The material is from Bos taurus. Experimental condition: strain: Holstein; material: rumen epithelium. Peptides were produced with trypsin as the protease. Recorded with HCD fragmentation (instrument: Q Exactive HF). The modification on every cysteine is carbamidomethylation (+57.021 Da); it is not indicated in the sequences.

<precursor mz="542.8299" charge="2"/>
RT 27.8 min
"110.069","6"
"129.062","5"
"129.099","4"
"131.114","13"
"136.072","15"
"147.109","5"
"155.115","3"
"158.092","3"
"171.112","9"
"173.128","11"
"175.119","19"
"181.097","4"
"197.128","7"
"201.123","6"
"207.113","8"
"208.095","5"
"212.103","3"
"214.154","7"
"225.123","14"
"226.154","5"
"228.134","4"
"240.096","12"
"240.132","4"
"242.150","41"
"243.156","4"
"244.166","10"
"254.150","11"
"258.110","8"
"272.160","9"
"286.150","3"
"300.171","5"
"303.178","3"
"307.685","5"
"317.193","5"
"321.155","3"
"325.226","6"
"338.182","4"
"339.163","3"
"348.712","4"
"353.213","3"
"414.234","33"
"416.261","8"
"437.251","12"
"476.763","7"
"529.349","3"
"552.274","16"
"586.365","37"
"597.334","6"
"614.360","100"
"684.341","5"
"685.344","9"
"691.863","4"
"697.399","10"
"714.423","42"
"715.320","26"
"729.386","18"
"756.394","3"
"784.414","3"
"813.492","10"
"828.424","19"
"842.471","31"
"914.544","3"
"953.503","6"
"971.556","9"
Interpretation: LGTVQGIVAAR, confident, 99%
PTMs: none
Molecular formula: C47H85N15O14
Monoisotopic mass: 1083.6400 Da
Precursor error: +4.8 ppm
Bonds covered: 9 of 10
Taxon: Bos taurus
Measured neutral mass: 1083.645 Da
Peaks accounted for:
y1 175.119
y3 317.193
y4 416.261
y5 529.349
y6 586.365
y7 714.423
y8 813.492
y9 914.544
y10 971.556
b2 171.112
b3 272.160
y1-NH3 158.092
y7-NH3 697.399
b3-H2O 254.150
a3 244.166
int VAA 242.150